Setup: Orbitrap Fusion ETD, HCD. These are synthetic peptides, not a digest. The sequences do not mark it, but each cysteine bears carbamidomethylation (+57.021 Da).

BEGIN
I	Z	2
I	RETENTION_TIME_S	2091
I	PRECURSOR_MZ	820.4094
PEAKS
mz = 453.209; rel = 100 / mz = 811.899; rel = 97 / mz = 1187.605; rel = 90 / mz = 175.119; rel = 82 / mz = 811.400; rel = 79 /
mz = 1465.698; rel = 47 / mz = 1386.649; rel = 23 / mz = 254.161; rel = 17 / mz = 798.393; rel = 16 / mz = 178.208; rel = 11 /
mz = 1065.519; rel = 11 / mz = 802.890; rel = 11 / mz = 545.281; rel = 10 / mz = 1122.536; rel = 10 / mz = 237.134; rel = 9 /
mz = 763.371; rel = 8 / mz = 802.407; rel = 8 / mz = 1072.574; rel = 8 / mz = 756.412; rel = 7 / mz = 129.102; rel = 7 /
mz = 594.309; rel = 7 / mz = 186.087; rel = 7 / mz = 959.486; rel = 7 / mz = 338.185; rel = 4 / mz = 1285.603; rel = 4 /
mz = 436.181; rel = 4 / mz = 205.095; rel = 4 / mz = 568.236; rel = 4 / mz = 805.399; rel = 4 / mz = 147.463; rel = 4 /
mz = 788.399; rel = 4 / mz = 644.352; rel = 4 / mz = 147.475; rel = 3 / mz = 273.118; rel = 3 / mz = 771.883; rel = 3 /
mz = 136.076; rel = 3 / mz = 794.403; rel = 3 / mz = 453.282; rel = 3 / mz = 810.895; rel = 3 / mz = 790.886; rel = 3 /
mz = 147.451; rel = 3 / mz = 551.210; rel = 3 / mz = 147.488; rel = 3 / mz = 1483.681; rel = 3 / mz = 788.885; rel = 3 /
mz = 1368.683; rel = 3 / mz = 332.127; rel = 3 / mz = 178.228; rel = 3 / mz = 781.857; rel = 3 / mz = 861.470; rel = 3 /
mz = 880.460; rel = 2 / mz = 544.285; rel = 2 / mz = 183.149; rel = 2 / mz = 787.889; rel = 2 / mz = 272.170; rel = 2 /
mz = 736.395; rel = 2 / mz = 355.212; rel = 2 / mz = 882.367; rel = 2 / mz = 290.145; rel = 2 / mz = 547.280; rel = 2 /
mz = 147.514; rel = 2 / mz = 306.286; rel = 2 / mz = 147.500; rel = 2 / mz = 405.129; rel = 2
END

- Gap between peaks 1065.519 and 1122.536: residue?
  Observed 57.017, residue mass 57.021, matched to glycine (G).

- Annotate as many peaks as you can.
  imm. Y = 136.076, y_1 = 175.119, b_2-17 = 237.134, b_2 = 254.161, y_2-17 = 273.118, y_2 = 290.145, b_3-17 = 338.185, b_3 = 355.212, y_3-17 = 436.181, y_3 = 453.209, y_4-17 = 551.210, y_4 = 568.236, b_11^2+ = 594.309, y_13-17^2+ = 763.371, y_13^2+ = 771.883, y_6 = 794.403, precursor-18^2+ = 811.400, precursor-17^2+ = 811.899, b_9 = 959.486, y_9 = 1065.519, b_10 = 1072.574, y_10 = 1122.536, b_11 = 1187.605, y_11 = 1285.603, y_12 = 1386.649, b_13 = 1465.698

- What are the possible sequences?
  PRTYGPSSLLDYDR
ID confidence: 99%